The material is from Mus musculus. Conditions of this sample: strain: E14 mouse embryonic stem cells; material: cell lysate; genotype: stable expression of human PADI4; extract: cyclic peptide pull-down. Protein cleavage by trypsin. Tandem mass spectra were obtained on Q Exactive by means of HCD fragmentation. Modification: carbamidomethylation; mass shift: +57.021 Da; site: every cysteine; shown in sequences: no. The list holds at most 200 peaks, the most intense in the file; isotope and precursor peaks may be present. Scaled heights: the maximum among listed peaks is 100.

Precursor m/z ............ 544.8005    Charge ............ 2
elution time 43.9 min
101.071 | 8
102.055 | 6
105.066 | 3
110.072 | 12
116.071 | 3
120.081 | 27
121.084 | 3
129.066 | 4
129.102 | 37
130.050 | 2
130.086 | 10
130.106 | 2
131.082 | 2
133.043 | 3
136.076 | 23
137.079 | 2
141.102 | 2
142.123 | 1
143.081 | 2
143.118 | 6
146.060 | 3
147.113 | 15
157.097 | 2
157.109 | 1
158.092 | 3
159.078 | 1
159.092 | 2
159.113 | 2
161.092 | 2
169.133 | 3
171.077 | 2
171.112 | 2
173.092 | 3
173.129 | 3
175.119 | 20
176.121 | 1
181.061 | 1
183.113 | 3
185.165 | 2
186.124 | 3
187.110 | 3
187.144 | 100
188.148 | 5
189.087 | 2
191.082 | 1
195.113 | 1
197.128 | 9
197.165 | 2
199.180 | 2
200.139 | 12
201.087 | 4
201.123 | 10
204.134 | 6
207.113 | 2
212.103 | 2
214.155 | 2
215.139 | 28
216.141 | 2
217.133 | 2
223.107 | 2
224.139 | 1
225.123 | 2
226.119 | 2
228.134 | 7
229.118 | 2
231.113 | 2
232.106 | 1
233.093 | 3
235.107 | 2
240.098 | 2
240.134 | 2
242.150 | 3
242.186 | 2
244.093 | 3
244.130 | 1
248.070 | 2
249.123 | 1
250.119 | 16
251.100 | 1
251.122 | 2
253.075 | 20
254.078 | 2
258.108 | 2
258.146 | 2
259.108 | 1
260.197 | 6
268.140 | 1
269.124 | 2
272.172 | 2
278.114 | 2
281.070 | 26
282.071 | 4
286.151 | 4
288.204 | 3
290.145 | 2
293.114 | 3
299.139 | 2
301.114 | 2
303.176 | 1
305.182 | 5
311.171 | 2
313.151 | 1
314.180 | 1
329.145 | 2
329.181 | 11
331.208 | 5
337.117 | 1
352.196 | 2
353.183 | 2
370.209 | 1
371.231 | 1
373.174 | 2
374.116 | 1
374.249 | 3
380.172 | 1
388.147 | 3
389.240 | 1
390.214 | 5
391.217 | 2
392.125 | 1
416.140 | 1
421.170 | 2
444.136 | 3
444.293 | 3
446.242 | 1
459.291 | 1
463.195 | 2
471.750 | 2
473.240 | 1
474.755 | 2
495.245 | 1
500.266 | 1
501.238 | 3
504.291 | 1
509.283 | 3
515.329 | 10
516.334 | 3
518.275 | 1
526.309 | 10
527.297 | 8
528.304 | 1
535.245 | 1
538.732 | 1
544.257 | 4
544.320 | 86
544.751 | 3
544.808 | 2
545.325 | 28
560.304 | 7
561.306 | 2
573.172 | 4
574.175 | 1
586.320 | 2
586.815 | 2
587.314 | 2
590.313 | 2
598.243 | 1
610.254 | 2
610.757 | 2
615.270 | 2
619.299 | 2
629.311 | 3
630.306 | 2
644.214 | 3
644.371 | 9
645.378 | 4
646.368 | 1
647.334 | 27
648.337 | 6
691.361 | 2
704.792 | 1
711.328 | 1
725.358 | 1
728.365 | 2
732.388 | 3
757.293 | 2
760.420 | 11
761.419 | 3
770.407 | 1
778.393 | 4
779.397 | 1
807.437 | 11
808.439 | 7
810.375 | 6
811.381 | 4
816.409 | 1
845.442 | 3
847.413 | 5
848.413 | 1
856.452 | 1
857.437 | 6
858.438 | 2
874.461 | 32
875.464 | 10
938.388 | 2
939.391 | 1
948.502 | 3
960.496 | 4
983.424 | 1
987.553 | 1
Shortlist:
* TLNLSGNELK (prob. 0.99)
PTMs: none | Calculated monoisotopic mass: 1087.5873 Da | Matched intensity: 35% | Bonds covered: 9 of 9 | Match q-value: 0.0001 | Protein: Nuclear RNA export factor 1 (Nxf1, Q99JX7) | Protein positions: 294-303 | Organism: Mus musculus | Stretches of unproven order: none
Annotation: 102.055 = imm. E, 129.102 = y1-18, 130.086 = y1-17, 130.106 = y1-18 isotope, 147.113 = y1, 187.144 = a2, 188.148 = a2 isotope, 197.128 = b2-18, 215.139 = b2, 216.141 = b2 isotope, 240.134 = internal LSG-18, 242.186 = y2-18, 258.146 = internal LSG, 260.197 = y2, 301.114 = internal GNE, 311.171 = b3-18, 329.181 = b3, 371.231 = y3-18, 388.147 = internal SGNE, 389.240 = y3, 560.304 = y5, 561.306 = y5 isotope, 586.320 = b6, 630.306 = y6-17, 647.334 = y6, 648.337 = y6 isotope, 760.420 = y7, 761.419 = y7 isotope, 856.452 = y8-18, 857.437 = y8-17, 858.438 = y8-17 isotope, 874.461 = y8, 875.464 = y8 isotope, 987.553 = y9